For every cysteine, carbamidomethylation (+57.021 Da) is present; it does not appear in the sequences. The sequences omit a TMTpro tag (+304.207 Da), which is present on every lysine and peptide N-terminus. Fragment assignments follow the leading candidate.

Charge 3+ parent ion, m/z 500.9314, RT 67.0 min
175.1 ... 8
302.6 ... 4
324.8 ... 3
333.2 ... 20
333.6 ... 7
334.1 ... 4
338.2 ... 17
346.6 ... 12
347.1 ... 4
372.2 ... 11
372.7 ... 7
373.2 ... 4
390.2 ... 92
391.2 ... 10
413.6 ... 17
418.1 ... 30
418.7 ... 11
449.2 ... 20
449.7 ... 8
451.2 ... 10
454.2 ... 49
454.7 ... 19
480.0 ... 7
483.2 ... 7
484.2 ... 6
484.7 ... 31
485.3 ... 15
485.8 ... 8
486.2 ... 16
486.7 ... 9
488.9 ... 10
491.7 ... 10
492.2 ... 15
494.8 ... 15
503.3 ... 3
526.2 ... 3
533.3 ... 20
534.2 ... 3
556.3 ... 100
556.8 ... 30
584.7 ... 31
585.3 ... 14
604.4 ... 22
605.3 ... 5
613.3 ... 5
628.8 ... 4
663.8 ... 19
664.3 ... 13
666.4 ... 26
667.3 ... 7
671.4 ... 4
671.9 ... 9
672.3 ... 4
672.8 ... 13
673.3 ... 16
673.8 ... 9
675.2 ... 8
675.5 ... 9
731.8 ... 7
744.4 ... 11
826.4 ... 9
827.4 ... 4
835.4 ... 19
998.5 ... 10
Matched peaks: y1 at 175.1 | y6-H2O++ at 324.8 | y3 at 333.2 | y6++ at 333.6 | y4-H2O at 372.2 | y4 at 390.2 | y4 isotope at 391.2 | y7++ at 413.6 | b5++ at 418.1 | y8++ at 449.2 | y9++ at 484.7 | y5-NH3 at 486.2 | y5 at 503.3 | b2 at 533.3 | b2 isotope at 534.2 | b7++ at 556.3 | b8++ at 584.7 | b3 at 604.4 | b3 isotope at 605.3 | b9++ at 613.3 | b10++ at 663.8 | y6 at 666.4 | y6 isotope at 667.3 | b4 at 675.5 | y7 at 826.4 | y7 isotope at 827.4 | b5 at 835.4 | b6 at 998.5
Proposed peptide: DLAACYLGGTR (prob. 99%)
Mods: only the fixed ones
Molecular formula: C58[13C]7H106N16[15N]2O20S
Matched intensity: 58%
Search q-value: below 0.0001
Organism: Streptomyces formicae
Neutral mass: 1499.772 Da
Residues whose order the peaks leave open: D1-L2

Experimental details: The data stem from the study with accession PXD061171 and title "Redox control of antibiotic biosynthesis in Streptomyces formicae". Species: Streptomyces formicae. The sample: material: whole-cell biomass; medium: SFM agar; time: 5 days growth. The digestion used trypsin. MS2 spectra: CID, acquired on Orbitrap Eclipse. Low-resolution MS/MS; allow 0.5 m/z on fragment masses.